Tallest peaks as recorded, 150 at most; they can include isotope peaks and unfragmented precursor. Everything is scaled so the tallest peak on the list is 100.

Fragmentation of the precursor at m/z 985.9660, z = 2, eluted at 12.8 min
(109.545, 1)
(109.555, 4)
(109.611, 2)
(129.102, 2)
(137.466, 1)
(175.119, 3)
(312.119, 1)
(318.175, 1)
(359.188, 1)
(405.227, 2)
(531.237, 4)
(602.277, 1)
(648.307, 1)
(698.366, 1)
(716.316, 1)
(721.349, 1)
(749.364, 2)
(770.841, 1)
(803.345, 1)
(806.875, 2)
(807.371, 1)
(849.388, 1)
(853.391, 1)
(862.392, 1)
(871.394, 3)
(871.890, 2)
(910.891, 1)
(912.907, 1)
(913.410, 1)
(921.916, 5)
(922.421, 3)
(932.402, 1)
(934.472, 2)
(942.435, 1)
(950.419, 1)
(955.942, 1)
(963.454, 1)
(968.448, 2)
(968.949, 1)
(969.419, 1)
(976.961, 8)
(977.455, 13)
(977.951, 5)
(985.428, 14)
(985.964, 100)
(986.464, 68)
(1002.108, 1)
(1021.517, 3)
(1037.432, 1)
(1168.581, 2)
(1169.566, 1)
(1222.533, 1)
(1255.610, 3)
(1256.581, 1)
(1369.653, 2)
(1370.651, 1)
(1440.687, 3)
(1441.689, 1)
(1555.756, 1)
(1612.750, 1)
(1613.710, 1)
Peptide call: KTEGDANSFSGKTNEMVR (confidence 99%)
Formula: C80H131N25O31S | Calculated monoisotopic mass: 1969.9164 Da | Cleavages seen: 14 of 17 | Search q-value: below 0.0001 | From protein: Cell division protein FtsA (ftsA, B2ULV3) | Protein positions: 258-275 | Organism: Akkermansia muciniphila | Observed mass: 1969.917 Da | Residues whose order the peaks leave open: G4-D5, G11-K12, N14-E15
Fragment annotation: 985.964 p++, 986.464 p++ iso1, 977.455 p-NH3++, 976.961 p-H2O++, 977.951 p-NH3++ iso1, 921.916 y17++, 531.237 b5, 1440.687 y13, 1255.610 y11, 1021.517 y9, 922.421 a9, 871.394 y16++, 175.119 y1, 1168.581 y10, 749.364 y6, 934.472 y8, 1369.653 y12, 871.890 y16++ iso1, 806.875 y15++, 405.227 y3, 913.410 y17-H2O++ iso1, 716.316 b7, 912.907 y17-H2O++, 950.419 b9, 1612.750 y15, 602.277 b6, 1370.651 y12 iso1, 359.188 b3, 807.371 y15++ iso1, 803.345 b8, 1037.432 b10, 648.307 y5, 1441.689 y13 iso1, 932.402 b9-H2O, 862.392 y16-H2O++, 849.388 b16++

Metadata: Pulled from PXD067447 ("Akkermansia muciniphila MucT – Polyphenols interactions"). The analysed material came from Akkermansia muciniphila ATCC BAA-835. Sample details: strain: MucT (ATCC BAA-835); material: cells; medium: basal medium; treatment: vehicle control; time: 12 h. Protein digestion was performed with trypsin. Peptides were fragmented with HCD and the spectra were recorded on Orbitrap Exploris 480.